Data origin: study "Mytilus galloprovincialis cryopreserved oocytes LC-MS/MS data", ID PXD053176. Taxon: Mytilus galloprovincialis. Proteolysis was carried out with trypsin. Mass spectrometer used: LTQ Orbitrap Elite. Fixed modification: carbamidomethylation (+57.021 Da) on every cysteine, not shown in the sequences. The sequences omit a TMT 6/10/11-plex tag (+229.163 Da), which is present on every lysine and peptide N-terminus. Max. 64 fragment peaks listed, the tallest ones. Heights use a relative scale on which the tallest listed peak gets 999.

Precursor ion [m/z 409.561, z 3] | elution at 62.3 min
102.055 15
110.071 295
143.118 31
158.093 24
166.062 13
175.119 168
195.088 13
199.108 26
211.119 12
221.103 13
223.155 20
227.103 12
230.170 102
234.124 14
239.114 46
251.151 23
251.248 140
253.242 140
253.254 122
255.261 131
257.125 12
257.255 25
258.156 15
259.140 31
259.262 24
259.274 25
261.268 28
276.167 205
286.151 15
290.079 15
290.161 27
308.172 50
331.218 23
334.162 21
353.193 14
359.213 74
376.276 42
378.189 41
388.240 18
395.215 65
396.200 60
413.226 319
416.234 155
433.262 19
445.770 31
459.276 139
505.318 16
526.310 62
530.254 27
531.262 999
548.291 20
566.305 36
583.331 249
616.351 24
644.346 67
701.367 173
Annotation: 102.055 = immonium E, 110.071 = immonium H, 158.093 = y(1)-NH3, 175.119 = y(1), 211.119 = internal-HT-CO, 221.103 = internal-HT-H2O, 223.155 = internal-LH-CO, 230.170 = tag ion, 239.114 = internal-HT, 251.151 = internal-LH, 258.156 = y(2)-H2O, 259.140 = y(2)-NH3, 276.167 = y(2), 290.161 = y(8)^3+, 308.172 = internal-GLH, 331.218 = a(1), 359.213 = b(1), 388.240 = a(2), 395.215 = y(3)-H2O, 396.200 = y(3)-NH3, 413.226 = y(3), 416.234 = b(2), 526.310 = y(4), 531.262 = b(3), 566.305 = y(5)-NH3, 583.331 = y(5), 616.351 = a(4), 644.346 = b(4), 701.367 = b(5)
Peptide: EGDIGLHTR (prob. 0.99)
Modifications: only the fixed ones | Elemental formula: C49[13C]4H88N15[15N]O17 | Intensity explained: 74% | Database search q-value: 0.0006 | Precursor neutral mass: 1225.661 Da | Stretches of unproven order: none